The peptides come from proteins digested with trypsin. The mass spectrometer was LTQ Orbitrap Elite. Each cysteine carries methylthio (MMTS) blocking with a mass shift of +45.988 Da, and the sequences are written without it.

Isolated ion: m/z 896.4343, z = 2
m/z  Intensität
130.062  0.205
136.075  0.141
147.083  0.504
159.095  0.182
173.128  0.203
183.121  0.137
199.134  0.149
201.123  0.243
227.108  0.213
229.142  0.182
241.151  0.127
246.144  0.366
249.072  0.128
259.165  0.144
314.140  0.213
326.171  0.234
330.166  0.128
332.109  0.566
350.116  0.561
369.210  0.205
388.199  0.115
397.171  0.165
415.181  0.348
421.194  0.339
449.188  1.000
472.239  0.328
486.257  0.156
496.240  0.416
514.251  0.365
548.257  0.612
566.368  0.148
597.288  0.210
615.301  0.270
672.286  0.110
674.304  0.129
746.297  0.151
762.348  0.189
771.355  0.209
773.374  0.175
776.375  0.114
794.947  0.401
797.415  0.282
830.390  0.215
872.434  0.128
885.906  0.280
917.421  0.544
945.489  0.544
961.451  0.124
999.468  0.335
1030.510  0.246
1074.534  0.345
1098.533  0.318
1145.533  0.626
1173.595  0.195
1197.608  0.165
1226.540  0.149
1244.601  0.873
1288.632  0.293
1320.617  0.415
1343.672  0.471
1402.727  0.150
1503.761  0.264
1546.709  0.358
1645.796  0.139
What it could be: {"VTCVVVDISKDDPEVQ": "90%"}
Precursor mass error: +6.1 ppm
Explained intensity: 47%
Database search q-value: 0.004
Neutral mass: 1790.854 Da
Fragment matches: 173.128: a2; 201.123: b2; 246.144: y2; 249.072: int. CV; 326.171: int. PEV; 332.109: b3-18; 350.116: b3; 421.194: a4; 449.188: b4; 472.239: y4; 548.257: b5; 762.348: b7; 830.390: y7; 917.421: y8; 1030.510: y9; 1145.533: y10; 1244.601: y11; 1320.617: b12; 1343.672: y12; 1546.709: b14; 1645.796: b15